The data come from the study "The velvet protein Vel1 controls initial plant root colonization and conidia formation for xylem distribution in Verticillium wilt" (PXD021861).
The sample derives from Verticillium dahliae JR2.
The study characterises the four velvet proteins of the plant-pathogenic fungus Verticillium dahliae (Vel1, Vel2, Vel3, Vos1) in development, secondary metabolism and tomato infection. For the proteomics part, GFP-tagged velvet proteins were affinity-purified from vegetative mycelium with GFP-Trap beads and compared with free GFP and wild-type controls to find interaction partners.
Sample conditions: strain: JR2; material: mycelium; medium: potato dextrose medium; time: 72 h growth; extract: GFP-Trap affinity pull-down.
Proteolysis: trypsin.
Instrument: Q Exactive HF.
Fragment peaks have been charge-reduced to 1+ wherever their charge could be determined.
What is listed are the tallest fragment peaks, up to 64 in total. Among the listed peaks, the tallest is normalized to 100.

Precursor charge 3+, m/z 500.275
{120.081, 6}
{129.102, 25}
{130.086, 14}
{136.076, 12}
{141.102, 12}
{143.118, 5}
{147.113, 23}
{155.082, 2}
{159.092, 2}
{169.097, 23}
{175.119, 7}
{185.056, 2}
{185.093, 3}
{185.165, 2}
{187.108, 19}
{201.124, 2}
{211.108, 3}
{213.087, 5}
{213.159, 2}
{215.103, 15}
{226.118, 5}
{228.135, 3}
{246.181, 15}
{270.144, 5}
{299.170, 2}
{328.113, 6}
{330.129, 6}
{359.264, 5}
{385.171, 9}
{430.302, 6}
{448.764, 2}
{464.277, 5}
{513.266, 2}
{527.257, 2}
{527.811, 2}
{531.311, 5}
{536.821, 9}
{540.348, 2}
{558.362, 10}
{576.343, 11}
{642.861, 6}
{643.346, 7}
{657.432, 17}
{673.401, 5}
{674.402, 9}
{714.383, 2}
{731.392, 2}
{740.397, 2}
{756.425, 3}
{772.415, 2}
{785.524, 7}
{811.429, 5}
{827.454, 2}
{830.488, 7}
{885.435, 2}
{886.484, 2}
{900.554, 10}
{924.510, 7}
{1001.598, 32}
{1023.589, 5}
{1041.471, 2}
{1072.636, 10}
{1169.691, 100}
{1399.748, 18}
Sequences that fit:
1) VDDPATDKVQALVK (0.99)
Formula: C65H111N17O23
Matched intensity: 77%
Source protein: Uncharacterized protein (BJF96_g6527, A0A2J8EW78)
Position in protein: 101-114
Species: Verticillium dahliae
Explained peaks:
y1-18 129.102
y1-17 130.086
internal PA-28 141.102
y1 147.113
internal PA 169.097
internal DP-28 185.093
internal LV-28 185.165
a2 187.108
internal DP 213.087
internal LV 213.159
b2 215.103
internal VQ 228.135
y2 246.181
internal PAT 270.144
internal VQA 299.170
internal DDP 328.113
b3 330.129
y3 359.264
internal DPAT 385.171
y4 430.302
internal PATDK 513.266
y10-18^2 527.811
y10^2 536.821
y5 558.362
y11-18^2 576.343
y12^2 642.861
y6 657.432
y7 785.524
y8 900.554
y9 1001.598
y10 1072.636
y11 1169.691
y13 1399.748